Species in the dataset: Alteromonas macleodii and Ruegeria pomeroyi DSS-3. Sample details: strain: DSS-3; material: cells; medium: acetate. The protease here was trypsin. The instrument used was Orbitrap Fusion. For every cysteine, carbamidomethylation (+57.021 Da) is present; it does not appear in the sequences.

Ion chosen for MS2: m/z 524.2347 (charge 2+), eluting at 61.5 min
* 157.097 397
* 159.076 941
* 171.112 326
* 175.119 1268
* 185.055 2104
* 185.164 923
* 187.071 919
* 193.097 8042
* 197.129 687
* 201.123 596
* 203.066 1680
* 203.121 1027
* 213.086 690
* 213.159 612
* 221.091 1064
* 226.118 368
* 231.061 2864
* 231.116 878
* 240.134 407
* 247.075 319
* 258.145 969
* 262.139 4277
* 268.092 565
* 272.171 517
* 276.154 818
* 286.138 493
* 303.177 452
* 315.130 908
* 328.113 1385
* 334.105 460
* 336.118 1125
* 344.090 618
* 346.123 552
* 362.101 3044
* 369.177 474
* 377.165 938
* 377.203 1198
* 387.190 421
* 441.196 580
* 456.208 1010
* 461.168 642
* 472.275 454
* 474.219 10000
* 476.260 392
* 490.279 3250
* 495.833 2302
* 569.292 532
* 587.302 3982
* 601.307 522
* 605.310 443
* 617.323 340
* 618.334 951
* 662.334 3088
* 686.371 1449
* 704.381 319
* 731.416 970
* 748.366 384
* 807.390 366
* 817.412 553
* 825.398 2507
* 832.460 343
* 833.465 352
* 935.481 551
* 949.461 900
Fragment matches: y(4) 474.219; y(2) 262.139; y(5) 587.302; b(3) 362.101; b(2) 231.061; a(2) 203.066; y(6) 686.371; int PDD 328.113; y(4)-H2O 456.208; y(3) 377.165; b(4) 461.168; b(3)-H2O 344.090; int IPDD 441.196; y(7) 817.412; y(5)-H2O 569.292; a(3) 334.105
Peptide call: DDMVIPDDK, secure, 99%
Mods: none | Elemental formula: C43H70N10O18S | Theoretical neutral mass: 1046.4590 Da | Explained intensity: 41% | Cleavages seen: 6 of 8 | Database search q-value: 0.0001 | Source protein: DNA-directed RNA polymerase subunit beta' (rpoC, Q5LMQ6) | Position in protein: 643-651 | Species: Ruegeria pomeroyi | Neutral mass: 1046.455 Da | Residues the ladder does not order: D8-K9
Probably co-isolated: GYYGDLTEK [z=2] - b(2) 221.091; y(2) 276.154; y(3) 377.203; y(5) 605.310; y(6) 662.334; y(7) 825.398